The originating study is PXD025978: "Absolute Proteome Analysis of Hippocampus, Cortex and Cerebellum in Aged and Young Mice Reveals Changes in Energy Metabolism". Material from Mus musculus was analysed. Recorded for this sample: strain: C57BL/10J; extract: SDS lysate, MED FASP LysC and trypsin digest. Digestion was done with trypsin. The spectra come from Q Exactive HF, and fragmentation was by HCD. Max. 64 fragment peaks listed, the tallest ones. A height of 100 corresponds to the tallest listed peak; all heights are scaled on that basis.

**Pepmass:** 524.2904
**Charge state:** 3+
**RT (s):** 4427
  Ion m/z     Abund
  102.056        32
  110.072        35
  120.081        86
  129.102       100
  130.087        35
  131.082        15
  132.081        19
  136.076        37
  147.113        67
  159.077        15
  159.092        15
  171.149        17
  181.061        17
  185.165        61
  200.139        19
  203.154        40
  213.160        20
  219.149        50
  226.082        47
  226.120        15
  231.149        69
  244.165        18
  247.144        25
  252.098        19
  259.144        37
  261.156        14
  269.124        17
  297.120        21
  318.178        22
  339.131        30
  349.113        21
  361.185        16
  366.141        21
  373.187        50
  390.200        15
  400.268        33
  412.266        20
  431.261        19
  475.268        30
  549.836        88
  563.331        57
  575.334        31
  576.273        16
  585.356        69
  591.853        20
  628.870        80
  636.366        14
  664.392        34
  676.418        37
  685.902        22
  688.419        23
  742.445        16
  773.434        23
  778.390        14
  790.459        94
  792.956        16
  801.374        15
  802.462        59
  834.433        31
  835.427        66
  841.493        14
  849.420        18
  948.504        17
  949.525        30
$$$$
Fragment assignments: 147.113 = y1 +K | 261.156 = y2 +N | 131.082 = y2(2+) | 318.178 = y3 +G | 431.261 = y4 +L | 549.836 = y10(2+) | 585.356 = y11(2+) +A | 628.870 = y12(2+) +S | 664.392 = y13(2+) +A | 129.102 = y1-18 | 130.087 = y1-17 | 226.082 = b2-18 | 297.120 = b3-18 | 102.056 = a1
Candidates:
1. ENASAGVERLLLGNK: 0.99
Monoisotopic mass: 1569.8475 Da | Protein's organism: Mus musculus | Observed mass: 1569.849 Da